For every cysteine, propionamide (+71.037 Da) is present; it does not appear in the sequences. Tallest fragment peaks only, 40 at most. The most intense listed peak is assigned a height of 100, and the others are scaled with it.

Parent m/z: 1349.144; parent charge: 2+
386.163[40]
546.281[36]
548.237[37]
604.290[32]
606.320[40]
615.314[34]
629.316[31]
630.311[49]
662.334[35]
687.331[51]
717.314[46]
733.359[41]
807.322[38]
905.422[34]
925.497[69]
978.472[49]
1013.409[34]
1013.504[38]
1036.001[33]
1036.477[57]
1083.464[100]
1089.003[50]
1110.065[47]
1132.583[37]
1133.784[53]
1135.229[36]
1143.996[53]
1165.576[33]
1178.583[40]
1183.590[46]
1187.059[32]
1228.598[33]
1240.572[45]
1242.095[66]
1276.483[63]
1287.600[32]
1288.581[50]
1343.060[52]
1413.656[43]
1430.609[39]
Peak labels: b6 = 629.316, y16-H2O 2+ = 905.422, b12-H2O = 1165.576, b12 = 1183.590
Candidate: LEGDLTGPSVDVEVPDVELECPDAK, 60% / CEAPAAAPEVSEEPRCPRAACQAK, 15%
Neutral mass: 2696.273 Da

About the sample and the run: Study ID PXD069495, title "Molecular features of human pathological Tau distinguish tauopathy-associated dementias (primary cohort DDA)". The sample under study is from Homo sapiens. Conditions of this sample: material: cerebral cortex; clinical group: Alzheimer disease; extract: sarkosyl-insoluble fraction. Digested with trypsin. The mass spectrometer was timsTOF Pro.